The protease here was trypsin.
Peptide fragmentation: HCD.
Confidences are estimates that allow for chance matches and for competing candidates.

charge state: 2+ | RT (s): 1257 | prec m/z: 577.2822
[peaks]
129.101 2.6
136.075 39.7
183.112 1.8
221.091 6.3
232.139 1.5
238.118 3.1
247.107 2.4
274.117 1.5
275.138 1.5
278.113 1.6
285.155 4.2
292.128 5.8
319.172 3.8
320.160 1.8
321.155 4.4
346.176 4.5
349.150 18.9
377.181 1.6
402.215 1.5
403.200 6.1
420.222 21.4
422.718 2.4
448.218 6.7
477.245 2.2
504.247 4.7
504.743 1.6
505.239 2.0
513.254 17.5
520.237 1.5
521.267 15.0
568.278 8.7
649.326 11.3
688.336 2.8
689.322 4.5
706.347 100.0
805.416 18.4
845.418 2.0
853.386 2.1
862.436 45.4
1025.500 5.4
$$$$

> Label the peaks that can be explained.
- y7+, 706.347
- y9+, 862.436
- imm Y, 136.075
- y4+, 420.222
- b4+, 349.150
- y8+, 805.416
- y10++, 513.254
- y5+, 521.267
- y6+, 649.326
- precursor-H2O++, 568.278
- b5+, 448.218
- internal YG, 221.091
- b3+, 292.128
- y10+, 1025.500
- y7-NH3+, 689.322
- a4+, 321.155
- internal VGQ, 285.155
- y3+, 319.172
- y7-H2O+, 688.336
- y9-H2O++, 422.718
- a6+, 477.245
- b6+, 505.239
- y9-NH3+, 845.418
- internal YGV, 320.160
- y10-NH3++, 504.743
- internal YGVG, 377.181
- b3-H2O+, 274.117
- y2+, 232.139

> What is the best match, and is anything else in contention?
GAYGVGQTTSGR
Estimated confidence: very high